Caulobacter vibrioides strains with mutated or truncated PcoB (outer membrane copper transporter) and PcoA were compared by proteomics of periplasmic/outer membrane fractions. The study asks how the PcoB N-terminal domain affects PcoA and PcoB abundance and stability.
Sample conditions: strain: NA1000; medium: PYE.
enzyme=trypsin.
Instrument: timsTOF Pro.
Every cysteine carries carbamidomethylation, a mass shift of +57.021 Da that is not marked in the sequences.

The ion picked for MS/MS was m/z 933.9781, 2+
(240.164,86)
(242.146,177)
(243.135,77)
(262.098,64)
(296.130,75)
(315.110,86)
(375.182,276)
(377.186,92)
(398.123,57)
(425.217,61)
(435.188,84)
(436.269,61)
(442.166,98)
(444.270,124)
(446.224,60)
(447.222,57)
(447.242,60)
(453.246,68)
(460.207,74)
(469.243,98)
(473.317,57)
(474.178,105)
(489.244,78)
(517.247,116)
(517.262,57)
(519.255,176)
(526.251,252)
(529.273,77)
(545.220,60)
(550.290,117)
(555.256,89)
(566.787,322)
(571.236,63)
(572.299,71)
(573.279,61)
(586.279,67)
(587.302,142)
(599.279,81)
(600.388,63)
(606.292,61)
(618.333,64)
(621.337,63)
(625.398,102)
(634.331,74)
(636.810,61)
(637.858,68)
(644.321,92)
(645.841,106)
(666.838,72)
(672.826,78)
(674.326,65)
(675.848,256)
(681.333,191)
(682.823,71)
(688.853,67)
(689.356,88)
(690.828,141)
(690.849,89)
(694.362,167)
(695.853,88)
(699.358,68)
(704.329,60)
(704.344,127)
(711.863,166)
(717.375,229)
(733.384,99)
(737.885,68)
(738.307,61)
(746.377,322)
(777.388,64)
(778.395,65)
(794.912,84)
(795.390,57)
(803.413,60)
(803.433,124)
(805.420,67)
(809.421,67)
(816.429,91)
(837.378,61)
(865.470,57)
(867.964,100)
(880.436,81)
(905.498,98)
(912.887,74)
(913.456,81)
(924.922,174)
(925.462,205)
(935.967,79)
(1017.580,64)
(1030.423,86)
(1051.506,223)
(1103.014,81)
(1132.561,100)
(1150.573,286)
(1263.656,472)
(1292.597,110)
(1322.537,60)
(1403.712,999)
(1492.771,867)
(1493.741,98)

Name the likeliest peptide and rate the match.
LLAHDADDLSVLSAALQD (almost certain, 99%)

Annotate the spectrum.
{"262.098": "y2", "375.182": "y3", "446.224": "y4", "517.262": "y5", "717.375": "y7", "550.290": "b5", "621.337": "b6", "1051.506": "b10", "526.251": "b10++", "1150.573": "b11", "1263.656": "b12", "675.848": "b13++", "1492.771": "b15", "803.433": "b16++", "586.279": "y6-H2O", "699.358": "y7-H2O", "517.247": "b10-H2O++", "1132.561": "b11-H2O", "566.787": "b11-H2O++", "666.838": "b13-H2O++", "1403.712": "b14-H2O", "737.885": "b15-H2O++", "925.462": "precursor-NH3++"}

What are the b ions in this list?
b5, b6, b10, b11, b12, b13, b15 and b16.